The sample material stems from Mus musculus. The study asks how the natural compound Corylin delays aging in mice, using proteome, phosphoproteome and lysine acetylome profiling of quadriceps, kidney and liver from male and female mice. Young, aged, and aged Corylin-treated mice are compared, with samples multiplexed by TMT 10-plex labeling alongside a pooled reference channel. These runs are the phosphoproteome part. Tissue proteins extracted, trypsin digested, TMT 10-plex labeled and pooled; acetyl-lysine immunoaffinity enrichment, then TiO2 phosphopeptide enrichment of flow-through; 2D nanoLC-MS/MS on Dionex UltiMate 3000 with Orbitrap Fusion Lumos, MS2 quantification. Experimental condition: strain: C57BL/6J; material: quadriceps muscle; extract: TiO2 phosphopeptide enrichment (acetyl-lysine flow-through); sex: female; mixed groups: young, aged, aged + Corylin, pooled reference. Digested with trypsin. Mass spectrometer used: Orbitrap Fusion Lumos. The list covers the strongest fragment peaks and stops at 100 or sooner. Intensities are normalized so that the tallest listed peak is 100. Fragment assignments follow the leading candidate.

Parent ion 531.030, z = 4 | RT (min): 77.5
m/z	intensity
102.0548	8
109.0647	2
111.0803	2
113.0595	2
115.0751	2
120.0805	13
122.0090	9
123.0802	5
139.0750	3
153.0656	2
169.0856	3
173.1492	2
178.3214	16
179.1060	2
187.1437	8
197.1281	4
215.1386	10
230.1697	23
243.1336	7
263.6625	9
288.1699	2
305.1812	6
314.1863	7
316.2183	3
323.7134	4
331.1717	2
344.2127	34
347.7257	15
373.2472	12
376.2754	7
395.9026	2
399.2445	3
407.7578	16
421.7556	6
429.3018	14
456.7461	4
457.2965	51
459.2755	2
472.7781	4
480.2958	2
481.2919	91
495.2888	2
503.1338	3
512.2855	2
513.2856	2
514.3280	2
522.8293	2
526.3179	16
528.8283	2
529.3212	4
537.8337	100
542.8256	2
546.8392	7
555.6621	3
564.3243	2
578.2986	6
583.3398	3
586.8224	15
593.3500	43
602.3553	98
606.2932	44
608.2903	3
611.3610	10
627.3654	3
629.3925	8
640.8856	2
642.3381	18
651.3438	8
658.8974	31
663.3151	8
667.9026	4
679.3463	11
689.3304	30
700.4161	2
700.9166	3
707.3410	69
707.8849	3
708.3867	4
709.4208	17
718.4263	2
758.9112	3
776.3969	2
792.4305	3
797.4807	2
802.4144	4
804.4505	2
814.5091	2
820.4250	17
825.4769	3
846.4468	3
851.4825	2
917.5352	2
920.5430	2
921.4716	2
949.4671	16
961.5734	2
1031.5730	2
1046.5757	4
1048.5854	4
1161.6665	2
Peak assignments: 102.05 -> immonium E; 120.08 -> immonium F; 187.14 -> int TL-CO; 197.13 -> int TL-H2O; 215.14 -> int TL; 230.17 -> cleaved tag; 243.13 -> int LE; 316.22 -> a1; 323.71 -> y3 2+; 344.21 -> b1; 373.25 -> y4 2+; 376.28 -> y1; 407.76 -> y5-H3PO4 2+; 429.30 -> a2; 456.75 -> y5 2+; 457.30 -> b2; 481.29 -> y6-H3PO4 2+; 537.83 -> y7-H3PO4 2+; 578.30 -> a3; 586.82 -> y7 2+; 602.36 -> y8-H3PO4 2+; 606.29 -> b3; 629.39 -> y3-NH3; 642.34 -> y8-H2O 2+; 651.34 -> y8 2+; 658.90 -> y9-H3PO4 2+; 679.35 -> a4; 689.33 -> b4-H2O; 707.34 -> b4; 707.88 -> y9 2+; 708.39 -> y9 2+ 13C; 709.42 -> y10-H3PO4 2+; 792.43 -> a5; 802.41 -> b5-H2O; 814.51 -> y5-H3PO4; 820.43 -> b5; 921.47 -> a6; 949.47 -> b6; 961.57 -> y6-H3PO4
Putative IDs:
1. (+229.16)-NLC(+45.99)TLELFS(+79.97)VNRK(+229.16) - very strong
PTMs: a TMT 6/10/11-plex tag on the N-terminus, methylthio (MMTS) blocking on C3, phosphorylation on S9 and a TMT 6/10/11-plex tag on K13
Share of listed intensity explained: 74%
Bonds covered: 10 of 12
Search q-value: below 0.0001
From protein: Titin (Ttn, A2ASS6)
Protein's organism: Mus musculus